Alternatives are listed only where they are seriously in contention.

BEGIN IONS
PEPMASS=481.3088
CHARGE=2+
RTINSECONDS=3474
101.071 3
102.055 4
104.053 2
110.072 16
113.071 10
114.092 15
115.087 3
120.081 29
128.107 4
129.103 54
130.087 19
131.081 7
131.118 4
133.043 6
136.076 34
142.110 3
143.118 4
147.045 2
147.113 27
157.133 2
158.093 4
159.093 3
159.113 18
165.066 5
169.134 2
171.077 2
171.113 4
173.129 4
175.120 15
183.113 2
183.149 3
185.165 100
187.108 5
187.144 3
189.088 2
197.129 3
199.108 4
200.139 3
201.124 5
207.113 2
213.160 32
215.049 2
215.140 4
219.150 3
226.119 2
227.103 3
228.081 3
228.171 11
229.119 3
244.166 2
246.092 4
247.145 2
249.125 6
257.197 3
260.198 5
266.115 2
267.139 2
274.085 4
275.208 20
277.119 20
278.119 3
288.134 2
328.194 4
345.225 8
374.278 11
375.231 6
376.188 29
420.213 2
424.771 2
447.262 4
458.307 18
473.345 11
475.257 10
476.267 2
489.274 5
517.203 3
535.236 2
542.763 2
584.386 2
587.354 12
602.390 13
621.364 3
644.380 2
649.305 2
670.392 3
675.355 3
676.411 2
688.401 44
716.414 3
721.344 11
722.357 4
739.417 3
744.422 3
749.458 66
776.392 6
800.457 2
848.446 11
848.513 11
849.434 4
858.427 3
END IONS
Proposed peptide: LVFEVVKK
Match probability: 99%
Elemental formula: C47H80N10O11 | Calculated mass: 960.6008 Da | Error: +2.3 ppm | Explained intensity: 49% | Source protein: Juvenile hormone binding protein (101736376, A0A8R2AR89) | Taxon: Bombyx mori
Interpreted peaks: y1 +K = 147.113, y2 +K = 275.208, y3 +V = 374.278, y4 +V = 473.345, y5 +E = 602.390, y6 +F = 749.458, y6²⁺ = 375.231, y7²⁺ +V = 424.771, b2 +LV = 213.160, b4 +FE = 489.274, y1-H2O = 129.103, y1-NH3 = 130.087, y2-H2O = 257.197, a2 = 185.165, int(VFE) = 376.188, int(VFEV) = 475.257, immonium E = 102.055, immonium F = 120.081

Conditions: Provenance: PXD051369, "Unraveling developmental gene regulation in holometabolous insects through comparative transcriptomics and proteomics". The sample was taken from Bombyx mori. The sample: material: whole animal; time: pupa, day 3 post-pupation; stage: pupa. Cleavage enzyme: trypsin. Fragmentation: HCD; instrument: Orbitrap Exploris 480.